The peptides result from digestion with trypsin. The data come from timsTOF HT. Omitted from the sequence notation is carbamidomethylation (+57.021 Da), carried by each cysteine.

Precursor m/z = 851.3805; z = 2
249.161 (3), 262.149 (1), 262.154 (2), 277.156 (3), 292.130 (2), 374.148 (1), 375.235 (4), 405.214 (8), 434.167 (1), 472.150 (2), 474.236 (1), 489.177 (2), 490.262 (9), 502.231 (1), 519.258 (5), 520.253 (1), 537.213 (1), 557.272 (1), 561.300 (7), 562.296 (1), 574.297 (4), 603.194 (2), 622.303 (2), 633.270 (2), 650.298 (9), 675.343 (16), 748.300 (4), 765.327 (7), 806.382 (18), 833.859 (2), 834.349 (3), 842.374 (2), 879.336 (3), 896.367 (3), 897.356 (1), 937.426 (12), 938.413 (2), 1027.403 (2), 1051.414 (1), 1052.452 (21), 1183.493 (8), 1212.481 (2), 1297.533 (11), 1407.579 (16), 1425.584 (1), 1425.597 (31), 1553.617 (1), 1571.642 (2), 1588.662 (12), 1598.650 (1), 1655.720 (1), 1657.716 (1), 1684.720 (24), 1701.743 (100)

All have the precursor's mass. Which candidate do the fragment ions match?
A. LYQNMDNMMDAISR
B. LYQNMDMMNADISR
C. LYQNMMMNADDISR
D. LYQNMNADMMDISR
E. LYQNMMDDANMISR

B, sequence LYQNMDMMNADISR. Matches among the b and y ions: 14 for A, 20 for B, 13 for C, 14 for D and 13 for E.

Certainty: 0.99
Peaks accounted for: {"249.161": "a2", "262.149": "y2", "277.156": "b2", "292.130": "int. YQ", "374.148": "int. QNM", "375.235": "y3", "405.214": "b3", "489.177": "int. QNMD", "490.262": "y4", "502.231": "b4-NH3", "519.258": "b4", "537.213": "int. YQNM", "561.300": "y5", "622.303": "a5", "633.270": "b5-NH3", "650.298": "b5", "675.343": "y6", "748.300": "b6-NH3", "765.327": "b6", "806.382": "y7", "842.374": "prec-H2O 2+", "879.336": "b7-NH3", "896.367": "b7", "937.426": "y8", "1027.403": "b8", "1052.452": "y9", "1183.493": "y10", "1212.481": "b10", "1297.533": "y11", "1407.579": "y12-H2O", "1425.597": "y12", "1571.642": "y13-NH3", "1588.662": "y13", "1701.743": "prec"}